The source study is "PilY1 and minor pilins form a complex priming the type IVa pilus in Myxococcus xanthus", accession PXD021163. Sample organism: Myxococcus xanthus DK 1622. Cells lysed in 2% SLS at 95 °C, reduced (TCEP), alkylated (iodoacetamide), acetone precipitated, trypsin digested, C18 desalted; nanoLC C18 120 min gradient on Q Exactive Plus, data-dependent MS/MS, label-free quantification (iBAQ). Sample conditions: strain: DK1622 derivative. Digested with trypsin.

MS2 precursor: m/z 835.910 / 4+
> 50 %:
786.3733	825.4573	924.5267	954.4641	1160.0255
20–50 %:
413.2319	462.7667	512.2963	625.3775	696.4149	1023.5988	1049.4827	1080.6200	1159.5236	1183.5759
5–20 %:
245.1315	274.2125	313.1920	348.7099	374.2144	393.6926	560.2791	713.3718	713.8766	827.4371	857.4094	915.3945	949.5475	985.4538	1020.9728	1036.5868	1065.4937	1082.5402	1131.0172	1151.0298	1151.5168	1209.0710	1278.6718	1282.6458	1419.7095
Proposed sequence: RGANILAEVVGYGANSDAYHVTQPAPEGEGAAR
Confidence in the match: 99%
Theoretical neutral mass: 3339.6232 Da
Protein's organism: Myxococcus xanthus
Observed mass: 3339.611 Da
Order not shown by the fragments: R1-I5, N15-Y19, T22-Q23, P26-E27, G28-E29, G30-R33
Peak labels: 825.4573 (b8+) | 954.4641 (y10+) | 786.3733 (y8+) | 924.5267 (b9+) | 1160.0255 (y23++ 13C) | 1080.6200 (b11+) | 413.2319 (b8++) | 1183.5759 (y12+) | 512.2963 (b5+) | 1159.5236 (y23++) | 462.7667 (b9++) | 1049.4827 (y21++) | 1023.5988 (b10+) | 696.4149 (b7+) | 625.3775 (b6+) | 393.6926 (y8++) | 1282.6458 (y13+) | 348.7099 (b7++) | 1131.0172 (y22++) | 1209.0710 (y24++) | 560.2791 (y6+) | 1419.7095 (y14+) | 985.4538 (y19++) | 374.2144 (y4+) | 313.1920 (b6++) | 857.4094 (y9+) | 1065.4937 (y11-NH3+) | 1020.9728 (y20++)